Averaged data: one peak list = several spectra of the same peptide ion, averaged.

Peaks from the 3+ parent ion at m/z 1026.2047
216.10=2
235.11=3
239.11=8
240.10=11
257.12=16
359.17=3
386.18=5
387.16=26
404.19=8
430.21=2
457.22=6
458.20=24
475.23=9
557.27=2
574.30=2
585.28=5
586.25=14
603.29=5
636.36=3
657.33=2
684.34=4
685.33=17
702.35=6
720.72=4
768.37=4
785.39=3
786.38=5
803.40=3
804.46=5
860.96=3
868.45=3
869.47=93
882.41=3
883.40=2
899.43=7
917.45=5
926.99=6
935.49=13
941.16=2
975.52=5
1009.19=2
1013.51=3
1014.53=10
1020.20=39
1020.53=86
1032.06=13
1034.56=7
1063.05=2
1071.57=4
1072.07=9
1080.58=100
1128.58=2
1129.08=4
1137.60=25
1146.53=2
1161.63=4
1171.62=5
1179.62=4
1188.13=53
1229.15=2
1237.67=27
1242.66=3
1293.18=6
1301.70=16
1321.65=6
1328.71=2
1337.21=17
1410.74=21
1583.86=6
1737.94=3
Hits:
1) QQFAQVTNPPIDPLREAHVMSLATSIGR	secure, 99%
Calculated mass: 3075.5924 Da; Share of listed intensity explained: 91%; Bonds covered: 15 of 27; Protein: Glutamate synthase [NADPH] large chain (gltB, P09831); Location: 508-535; Species: Escherichia coli; Residues the ladder does not order: P10-I11, P13-E16, S21-R28
Ions assigned: y20++ 1080.58, y16++ 869.47, precursor-NH3+++ 1020.53, y22++ 1188.13, precursor-H2O+++ 1020.20, y23++ 1237.67, b3-NH3 387.16, y21++ 1137.60, b4-NH3 458.20, y26++ 1410.74, b6-NH3 685.33, y25++ 1337.21, y24++ 1301.70, b2 257.12, b5-NH3 586.25, y19++ 1032.06, y9 935.49, b2-NH3 240.10, y20-NH3++ 1072.07, b4 475.23, b3 404.19, b2-H2O 239.11, b8-H2O 899.43, y10 1034.56, b12-H2O 1321.65, b4-H2O 457.22, y24-NH3++ 1293.18, y17++ 926.99, b6 702.35, b5 603.29, b5-H2O 585.28, b7-NH3 786.38, b8 917.45, y11 1171.62, y8 804.46, b3-H2O 386.18, b6-H2O 684.34, y21-NH3++ 1129.08, y22-NH3++ 1179.62, b18-NH3++ 1013.51, y16 1737.94, b7-H2O 785.39, y12 1242.66, y16-NH3++ 860.96, b7 803.40, y23-NH3++ 1229.15, int(TN) 216.10, b19-NH3++ 1063.05

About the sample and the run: Species of origin: Escherichia coli. For these spectra the fragmentation method was HCD.